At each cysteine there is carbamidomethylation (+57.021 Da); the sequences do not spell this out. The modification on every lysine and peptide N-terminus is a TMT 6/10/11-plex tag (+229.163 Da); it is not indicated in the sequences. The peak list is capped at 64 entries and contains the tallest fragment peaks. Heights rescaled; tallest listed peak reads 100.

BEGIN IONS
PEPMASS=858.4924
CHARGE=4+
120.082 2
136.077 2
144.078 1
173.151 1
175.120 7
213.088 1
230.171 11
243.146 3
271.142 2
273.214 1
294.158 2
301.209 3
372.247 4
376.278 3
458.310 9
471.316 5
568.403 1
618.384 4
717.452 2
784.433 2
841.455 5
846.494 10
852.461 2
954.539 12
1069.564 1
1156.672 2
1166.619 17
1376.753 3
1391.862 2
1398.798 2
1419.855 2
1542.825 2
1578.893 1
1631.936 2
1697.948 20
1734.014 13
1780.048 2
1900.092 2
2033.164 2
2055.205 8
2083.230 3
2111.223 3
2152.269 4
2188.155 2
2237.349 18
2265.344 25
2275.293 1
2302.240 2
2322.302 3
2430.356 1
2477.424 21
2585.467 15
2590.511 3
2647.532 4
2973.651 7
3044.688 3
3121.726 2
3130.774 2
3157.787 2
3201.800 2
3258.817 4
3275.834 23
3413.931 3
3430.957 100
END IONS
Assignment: AAVFVEPGRIELADKPIPDIGPNDALVR - 0.99
PTMs: only the fixed ones
Calculated monoisotopic mass: 3429.9390 Da
Precursor mass error: +0.4 ppm
Intensity explained: 82%
Backbone bonds with an ion: 20 of 27
Protein match: Alcohol dehydrogenase (adh, Q0KDL6)
Location: 7-34
Organism: Cupriavidus necator
Observed mass: 3429.940 Da
Residues whose order the peaks leave open: P7-R9, I10-E11, L12-D14, P22-D24
Fragment ions: [(120.082, "imm. F"), (175.120, "y1"), (213.088, "int(PD)"), (230.171, "intact tag"), (273.214, "a1"), (301.209, "b1"), (372.247, "b2"), (458.310, "y4"), (471.316, "b3"), (568.403, "int(KPI)"), (618.384, "b4"), (717.452, "b5"), (784.433, "y7"), (841.455, "y8"), (846.494, "b6"), (954.539, "y9"), (1069.564, "y10"), (1156.672, "b9"), (1166.619, "y11"), (1376.753, "y13"), (1398.798, "b11"), (1697.948, "b14"), (1734.014, "y14"), (2033.164, "y17"), (2055.205, "b15"), (2152.269, "b16"), (2237.349, "a17"), (2265.344, "b17"), (2275.293, "y19"), (2477.424, "b19"), (2585.467, "y22"), (2590.511, "b20"), (2647.532, "b21"), (2973.651, "b24"), (3044.688, "b25"), (3130.774, "y27"), (3157.787, "b26"), (3430.957, "precursor")]

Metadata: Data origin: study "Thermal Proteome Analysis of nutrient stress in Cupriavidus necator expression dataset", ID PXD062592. Source organism: Cupriavidus necator H16. Experimental condition: strain: H16; material: cells. Digestion: trypsin. The instrument in this experiment was Q Exactive. Multiply charged fragments may be listed at their singly charged m/z, since the data were charge-deconvoluted.